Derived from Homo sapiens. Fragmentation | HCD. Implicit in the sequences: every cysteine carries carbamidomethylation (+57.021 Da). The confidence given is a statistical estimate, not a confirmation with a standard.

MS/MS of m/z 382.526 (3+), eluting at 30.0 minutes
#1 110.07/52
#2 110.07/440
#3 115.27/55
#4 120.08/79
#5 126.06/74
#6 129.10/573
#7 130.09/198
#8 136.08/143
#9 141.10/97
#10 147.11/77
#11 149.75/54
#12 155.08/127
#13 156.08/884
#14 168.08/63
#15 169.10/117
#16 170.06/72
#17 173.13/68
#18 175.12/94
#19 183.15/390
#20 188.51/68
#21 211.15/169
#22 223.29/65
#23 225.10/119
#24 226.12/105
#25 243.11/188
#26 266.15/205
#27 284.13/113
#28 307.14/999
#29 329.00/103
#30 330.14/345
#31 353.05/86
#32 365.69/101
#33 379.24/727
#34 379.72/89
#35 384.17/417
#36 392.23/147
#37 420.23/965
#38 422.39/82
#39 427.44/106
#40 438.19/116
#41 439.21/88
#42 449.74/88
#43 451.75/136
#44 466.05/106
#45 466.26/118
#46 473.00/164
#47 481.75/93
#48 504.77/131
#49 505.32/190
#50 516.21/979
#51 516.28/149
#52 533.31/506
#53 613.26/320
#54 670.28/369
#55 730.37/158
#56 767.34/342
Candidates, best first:
  LPPAPGPGESSH - 0.99
PTMs: none
From protein: Fc receptor-like protein 4 (FCRL4, Q96PJ5)
Species: Homo sapiens
Stretches of unproven order: L1-P2, P3-A4, G8-E9
Explained peaks: 110.07 [H immonium]; 141.10 [PA-CO internal]; 155.08 [PG internal]; 156.08 [y1]; 169.10 [PA internal]; 183.15 [a2]; 211.15 [b2]; 225.10 [y2-H2O]; 226.12 [APG internal]; 243.11 [y2]; 266.15 [PPA internal]; 284.13 [PGE internal]; 307.14 [y6 2+]; 330.14 [y3]; 379.24 [b4]; 384.17 [y8 2+]; 420.23 [PPAPG internal]; 505.32 [a6]; 516.21 [y5]; 533.31 [b6]; 613.26 [y6]; 670.28 [y7]; 767.34 [y8]